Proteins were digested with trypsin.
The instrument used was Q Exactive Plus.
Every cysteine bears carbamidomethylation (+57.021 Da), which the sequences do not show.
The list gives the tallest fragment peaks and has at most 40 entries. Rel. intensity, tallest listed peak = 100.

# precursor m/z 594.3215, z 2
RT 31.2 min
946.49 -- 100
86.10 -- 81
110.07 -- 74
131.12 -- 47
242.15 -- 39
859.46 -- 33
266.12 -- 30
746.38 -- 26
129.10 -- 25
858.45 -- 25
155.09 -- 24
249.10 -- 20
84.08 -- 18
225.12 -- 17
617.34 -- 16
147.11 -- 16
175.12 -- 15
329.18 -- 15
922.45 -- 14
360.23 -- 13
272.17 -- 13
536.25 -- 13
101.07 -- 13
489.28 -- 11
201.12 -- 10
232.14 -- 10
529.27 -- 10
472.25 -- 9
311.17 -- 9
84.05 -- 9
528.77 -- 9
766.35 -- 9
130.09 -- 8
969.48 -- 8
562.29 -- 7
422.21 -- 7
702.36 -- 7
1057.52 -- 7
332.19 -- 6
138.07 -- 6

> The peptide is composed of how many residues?
10 amino acid residues.

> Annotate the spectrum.
175.12 y1 | 232.14 y2 | 360.23 y3 | 489.28 y4 | 617.34 y5 | 746.38 y6 | 859.46 y7 | 946.49 y8 | 242.15 b2 | 329.18 b3 | 472.25 y4-NH3 | 1057.52 y9-NH3 | 528.77 y9-H2O 2+ | 529.27 y9-NH3 2+ | 225.12 b2-NH3 | 311.17 b3-H2O | 201.12 SL internal | 84.05 Imm-E-H2O | 84.08 Imm-K-NH3 | 86.10 Imm-L/I | 101.07 Imm-Q

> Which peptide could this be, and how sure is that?
LQSLEQEKGR (0.99)

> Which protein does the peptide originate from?
Neurabin-2 (Ppp1r9b, Q6R891), residues 692 to 701.

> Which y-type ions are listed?
y1, y2, y3, y4, y5, y6, y7 and y8.